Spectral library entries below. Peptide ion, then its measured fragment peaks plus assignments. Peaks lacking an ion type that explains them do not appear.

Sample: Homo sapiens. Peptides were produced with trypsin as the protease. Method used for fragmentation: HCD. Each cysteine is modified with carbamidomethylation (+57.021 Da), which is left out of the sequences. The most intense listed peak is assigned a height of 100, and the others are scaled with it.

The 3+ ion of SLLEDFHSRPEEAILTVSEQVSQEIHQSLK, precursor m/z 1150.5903
129.102:9 (y1-H2O)
130.086:6 (y1-NH3)
147.113:19 (y1)
173.128:14 (a2)
201.124:19 (b2)
347.229:25 (y3)
475.288:24 (y4)
612.347:47 (y5)
720.844:14 (b12^2)
725.429:17 (y6)
756.359:77 (b13^2)
812.901:77 (b14^2)
842.398:9 (b7)
854.474:14 (y7)
860.426:7 (b15-H2O^2)
869.442:52 (b15^2)
910.961:100 (b16-H2O^2)
919.969:29 (b16^2)
960.493:35 (b17-H2O^2)
969.493:9 (b17^2)
982.529:14 (y8)
1004.003:10 (b18-H2O^2)
1004.515:13 (b18-NH3^2)
1013.023:17 (b18^2)
1068.540:14 (b19-H2O^2)
1069.560:72 (y9)
1077.531:11 (b19^2)
1085.535:19 (b9)
1141.569:33 (b20^2)
1144.575:7 (p-H2O^3)
1168.632:27 (y10)
1191.107:23 (b21^2)
1226.103:6 (b22-NH3^2)
1296.696:20 (y11)
1363.156:10 (b24^2)
1425.732:18 (y12)
1495.725:8 (y13-NH3)
1512.766:49 (y13)
1611.825:12 (y14)
1624.807:15 (b14)
1712.898:11 (y15)
Match confidence: near certain

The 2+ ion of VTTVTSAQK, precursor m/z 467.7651
101.071:5 (imm. Q)
129.103:30 (y1-H2O)
130.087:7 (y1-NH3)
147.113:6 (y1)
173.129:100 (a2)
183.114:18 (b2-H2O)
185.093:5 (int. TT-H2O)
200.104:4 (int. AQ)
201.123:92 (b2)
203.102:5 (int. TT)
258.144:13 (y2-NH3)
275.173:13 (y2)
284.162:18 (b3-H2O)
346.210:7 (y3)
358.701:24 (y7-H2O^2)
388.185:4 (int. TSAQ)
433.243:17 (y4)
517.265:4 (y5-NH3)
534.288:55 (y5)
633.359:32 (y6)
734.407:90 (y7)
835.454:35 (y8)
Match confidence: near certain

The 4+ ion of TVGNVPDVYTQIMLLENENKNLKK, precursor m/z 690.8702
101.071:33 (imm. Q)
102.055:14 (imm. E)
104.053:13 (imm. M)
129.102:50 (y1-H2O)
130.086:11 (y1-NH3)
136.075:96 (imm. Y)
147.112:21 (y1)
172.071:37 (int. GN)
173.128:100 (a2)
185.091:7 (int. PD-CO)
201.123:39 (b2)
213.086:27 (int. PD)
217.136:14 (int. IM-CO)
228.133:7 (int. NL)
230.113:19 (int. TQ)
245.131:12 (int. IM)
271.140:14 (int. VGN)
275.208:8 (y2)
312.154:15 (int. VPD)
372.187:12 (b4)
453.245:10 (b5-H2O)
454.229:10 (b5-NH3)
471.255:25 (b5)
615.345:13 (y10^2)
671.889:15 (y11^2)
683.334:13 (b7)
737.406:38 (y12^2)
764.076:8 (y19^3)
765.382:8 (b8-NH3)
782.404:18 (b8)
793.947:28 (y13^2)
849.468:11 (y14-NH3^2)
857.974:13 (y14^2)
908.503:28 (y15^2)
987.555:8 (y8)
990.033:15 (y16^2)
1097.082:7 (y18^2)
1116.601:13 (y9)
1136.609:8 (y19-H2O^2)
1137.099:12 (y19-NH3^2)
1145.603:13 (y19^2)
1229.682:10 (y10)
Match confidence: near certain

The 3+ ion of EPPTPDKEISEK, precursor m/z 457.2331
102.056:6 (a1)
129.102:20 (y1-H2O)
130.086:19 (y1-NH3)
147.113:20 (y1)
185.092:6 (int. PD-CO)
199.108:45 (a2)
209.092:62 (b2-H2O)
213.088:4 (int. PD)
276.155:4 (y2)
341.185:5 (int. PDK)
363.188:17 (y3)
367.208:5 (y6^2)
381.871:5 (y10^3)
424.719:5 (y7^2)
473.248:100 (y8^2)
476.276:13 (y4)
523.773:16 (y9^2)
572.297:15 (y10^2)
848.439:8 (y7)
945.490:52 (y8)
Match confidence: near certain